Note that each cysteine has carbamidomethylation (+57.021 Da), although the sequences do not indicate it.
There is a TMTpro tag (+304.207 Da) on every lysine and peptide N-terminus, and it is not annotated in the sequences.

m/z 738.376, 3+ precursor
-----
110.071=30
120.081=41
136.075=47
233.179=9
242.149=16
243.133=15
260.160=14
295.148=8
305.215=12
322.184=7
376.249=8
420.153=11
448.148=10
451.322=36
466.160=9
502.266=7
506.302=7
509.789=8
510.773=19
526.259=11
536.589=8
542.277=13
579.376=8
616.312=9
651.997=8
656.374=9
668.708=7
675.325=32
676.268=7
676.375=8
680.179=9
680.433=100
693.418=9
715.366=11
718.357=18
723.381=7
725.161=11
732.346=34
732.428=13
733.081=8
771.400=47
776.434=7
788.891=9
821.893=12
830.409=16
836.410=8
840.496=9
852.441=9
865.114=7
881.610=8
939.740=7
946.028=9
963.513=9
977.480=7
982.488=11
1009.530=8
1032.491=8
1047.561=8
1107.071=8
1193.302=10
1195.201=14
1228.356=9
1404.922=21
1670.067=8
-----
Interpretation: GFFDPNTHENLTYLQL
Probability correct: 90%
Chemical formula: C96[13C]7H150N22[15N]2O30
Interpreted peaks: y(2) +QL at 260.160, y(10)²⁺ at 616.312, b(3) +GFF at 656.374, b(4) +D at 771.400, b(6) +PN at 982.488, b(9)²⁺ +THE at 675.325, b(10)²⁺ +N at 732.346, b(11)²⁺ +L at 788.891, b(14)²⁺ +TYL at 977.480, y(2)-H2O at 242.149, y(2)-NH3 at 243.133, y(6)-H2O at 732.428, b(12)-H2O²⁺ at 830.409, b(15)-H2O²⁺ at 1032.491, H immonium at 110.071, F immonium at 120.081, Y immonium at 136.075, cleaved tag at 305.215

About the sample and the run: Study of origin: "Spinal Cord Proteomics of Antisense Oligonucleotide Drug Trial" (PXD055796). Origin (species): Homo sapiens. Sample details: run type: fraction series; material: spinal cord tissue; extract: high-pH reversed-phase peptide fraction; fraction: 87. The protease used was trypsin. Data were collected with HCD fragmentation on Orbitrap Astral.